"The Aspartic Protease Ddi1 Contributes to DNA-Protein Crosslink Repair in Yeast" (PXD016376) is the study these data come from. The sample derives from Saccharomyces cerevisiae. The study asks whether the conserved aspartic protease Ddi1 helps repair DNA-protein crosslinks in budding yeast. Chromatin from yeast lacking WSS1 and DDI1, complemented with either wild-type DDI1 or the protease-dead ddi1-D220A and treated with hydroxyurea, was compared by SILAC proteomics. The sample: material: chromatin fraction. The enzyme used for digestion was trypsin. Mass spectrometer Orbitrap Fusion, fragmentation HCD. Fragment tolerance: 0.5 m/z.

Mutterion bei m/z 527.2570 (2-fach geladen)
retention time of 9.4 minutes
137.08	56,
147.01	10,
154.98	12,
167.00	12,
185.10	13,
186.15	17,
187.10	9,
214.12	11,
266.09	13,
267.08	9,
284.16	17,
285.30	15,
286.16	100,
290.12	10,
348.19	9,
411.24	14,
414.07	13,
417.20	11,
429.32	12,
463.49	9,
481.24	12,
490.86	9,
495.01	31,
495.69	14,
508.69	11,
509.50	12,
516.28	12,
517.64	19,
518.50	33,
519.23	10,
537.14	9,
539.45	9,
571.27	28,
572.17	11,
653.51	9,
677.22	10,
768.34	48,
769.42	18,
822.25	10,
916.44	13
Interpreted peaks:
185.10,y1
286.16,y2
411.24,b3
518.50,prec-H2O 2+
768.34,b6
769.42,b6 isotope
Candidate sequences:
#1 R(+10)EDLEDTR(+10), probability 99%
Mods: a heavy SILAC label on R1 and a heavy SILAC label on R8
Chemical formula: C28[13C]12H68N6[15N]8O18
Theoretical neutral mass: 1052.5001 Da
From protein: Serine/arginine (SR)-type shuttling mRNA binding protein GBP2 (GBP2, P25555)
Protein positions: 309-316
Taxon: Saccharomyces cerevisiae
Neutral mass: 1052.499 Da
Order taken from the database: R1-D3, L4-D6